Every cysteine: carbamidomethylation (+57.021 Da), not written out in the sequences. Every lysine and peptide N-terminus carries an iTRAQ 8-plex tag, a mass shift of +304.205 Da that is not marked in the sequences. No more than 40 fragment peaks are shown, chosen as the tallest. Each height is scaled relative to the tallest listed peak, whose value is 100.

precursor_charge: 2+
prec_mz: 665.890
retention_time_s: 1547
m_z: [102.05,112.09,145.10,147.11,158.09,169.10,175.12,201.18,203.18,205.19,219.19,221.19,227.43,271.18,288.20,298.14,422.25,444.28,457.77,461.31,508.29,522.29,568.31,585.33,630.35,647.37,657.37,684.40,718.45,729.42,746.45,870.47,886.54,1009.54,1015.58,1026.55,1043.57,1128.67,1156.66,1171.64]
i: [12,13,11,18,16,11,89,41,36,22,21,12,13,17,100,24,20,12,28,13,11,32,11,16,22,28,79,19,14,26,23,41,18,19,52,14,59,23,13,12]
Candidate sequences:
  RGEVPAELR [0.99]
Modifications: only the fixed ones; Share of listed intensity explained: 77%; Order not fixed by the main ion series: G2-E3
Marked peaks: 102.05 = immonium E, 112.09 = immonium R-NH3, 158.09 = y1-NH3, 169.10 = int PA, 175.12 = y1, 271.18 = y2-NH3, 288.20 = y2, 298.14 = int PAE, 422.25 = b5++, 457.77 = b6++, 461.31 = b1, 522.29 = b7++, 568.31 = y5-NH3, 585.33 = y5, 630.35 = b3-NH3, 647.37 = b3, 657.37 = parent-NH3++, 684.40 = y6, 718.45 = a4, 729.42 = b4-NH3, 746.45 = b4, 870.47 = y8, 1015.58 = a7, 1026.55 = b7-NH3, 1043.57 = b7, 1128.67 = a8, 1156.66 = b8

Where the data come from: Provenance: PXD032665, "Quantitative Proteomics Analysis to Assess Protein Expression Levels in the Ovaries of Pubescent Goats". Species sampled: Capra hircus. Cleaved with trypsin. Recorded on Q Exactive HF.